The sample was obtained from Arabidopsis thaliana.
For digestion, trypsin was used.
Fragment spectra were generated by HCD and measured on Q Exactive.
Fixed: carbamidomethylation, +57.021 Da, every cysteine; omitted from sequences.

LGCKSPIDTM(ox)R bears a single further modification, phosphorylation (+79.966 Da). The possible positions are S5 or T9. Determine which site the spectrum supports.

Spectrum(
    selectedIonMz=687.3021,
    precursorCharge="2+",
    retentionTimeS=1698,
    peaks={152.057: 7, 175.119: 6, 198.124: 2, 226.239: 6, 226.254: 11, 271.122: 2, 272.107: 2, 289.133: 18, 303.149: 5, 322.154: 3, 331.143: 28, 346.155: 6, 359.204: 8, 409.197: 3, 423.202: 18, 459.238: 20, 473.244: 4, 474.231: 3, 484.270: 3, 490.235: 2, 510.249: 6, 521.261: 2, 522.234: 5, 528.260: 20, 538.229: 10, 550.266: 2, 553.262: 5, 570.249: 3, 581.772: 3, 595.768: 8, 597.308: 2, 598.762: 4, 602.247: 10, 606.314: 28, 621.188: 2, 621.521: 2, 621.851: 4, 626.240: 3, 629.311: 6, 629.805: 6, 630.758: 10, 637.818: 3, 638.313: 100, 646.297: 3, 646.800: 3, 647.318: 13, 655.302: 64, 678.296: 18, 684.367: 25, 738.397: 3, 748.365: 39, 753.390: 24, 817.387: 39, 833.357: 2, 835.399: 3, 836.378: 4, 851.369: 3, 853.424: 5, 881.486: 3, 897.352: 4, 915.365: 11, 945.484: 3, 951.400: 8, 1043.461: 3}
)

Localization to S5 is in line with y3 at 423.202, y4 at 538.229 and y6 at 748.365; localization to T9 is not. The peptide is LGCKS(ph)PIDTM(ox)R, with the modification on S5.

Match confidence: firm
Annotation:
mz,ion
175.119,y1
322.154,y2
423.202,y3
538.229,y4
748.365,y6
915.365,y7
1043.461,y8
522.234,y8 2+
602.247,y9 2+
630.758,y10 2+
331.143,b3
459.238,b4
626.240,b5
836.378,b7
951.400,b8
359.204,y3-CH4SO
474.231,y4-CH4SO
684.367,y6-CH4SO
817.387,y7-H3PO4
851.369,y7-CH4SO
897.352,y7-H2O
409.197,y7-H3PO4 2+
945.484,y8-H3PO4
473.244,y8-H3PO4 2+
490.235,y8-CH4SO 2+
553.262,y9-H3PO4 2+
570.249,y9-CH4SO 2+
581.772,y10-H3PO4 2+
598.762,y10-CH4SO 2+
528.260,b5-H3PO4
738.397,b7-H3PO4
853.424,b8-H3PO4
303.149,a3
638.313,precursor-H3PO4 2+
655.302,precursor-CH4SO 2+
678.296,precursor-H2O 2+
289.133,int. CK
346.155,int. GCK